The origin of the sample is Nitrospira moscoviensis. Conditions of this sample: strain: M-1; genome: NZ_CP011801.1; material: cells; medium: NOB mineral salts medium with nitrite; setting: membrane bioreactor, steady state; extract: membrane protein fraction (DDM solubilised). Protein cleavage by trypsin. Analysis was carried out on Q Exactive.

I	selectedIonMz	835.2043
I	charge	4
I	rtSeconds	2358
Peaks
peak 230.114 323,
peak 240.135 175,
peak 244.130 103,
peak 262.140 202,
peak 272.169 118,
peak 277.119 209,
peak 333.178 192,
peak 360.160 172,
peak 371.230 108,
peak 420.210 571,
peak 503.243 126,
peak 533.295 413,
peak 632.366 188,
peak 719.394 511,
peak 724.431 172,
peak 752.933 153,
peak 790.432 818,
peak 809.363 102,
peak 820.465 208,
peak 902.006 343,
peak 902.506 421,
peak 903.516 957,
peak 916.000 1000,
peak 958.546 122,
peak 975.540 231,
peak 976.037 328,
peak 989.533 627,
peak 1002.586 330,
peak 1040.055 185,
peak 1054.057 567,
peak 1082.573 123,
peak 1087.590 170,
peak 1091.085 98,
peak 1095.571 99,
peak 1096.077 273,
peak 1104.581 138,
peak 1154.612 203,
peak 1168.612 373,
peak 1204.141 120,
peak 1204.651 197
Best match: LIDRPLRPLFPEGYYFETQVIASVLSADK
ID confidence: confident
Backbone bonds with an ion: 15 of 28
Source protein: Polyribonucleotide nucleotidyltransferase (pnp, A0A0K2GJQ2)
Observed mass: 3336.788 Da
Fragment ions:
m/z 916.000: b15++
m/z 903.516: y9
m/z 790.432: y8
m/z 989.533: b16++
m/z 420.210: y4
m/z 1054.057: b17++
m/z 719.394: y7
m/z 533.295: y5
m/z 1168.612: b19++
m/z 1002.586: y10
m/z 230.114: int. TQ
m/z 1096.077: b18-NH3++
m/z 277.119: int. FE
m/z 262.140: y2
m/z 333.178: y3
m/z 632.366: y6
m/z 724.431: b12++
m/z 752.933: b13++
m/z 1104.581: b18++
m/z 371.230: int. VIAS
m/z 244.130: y2-H2O
m/z 1095.571: b18-H2O++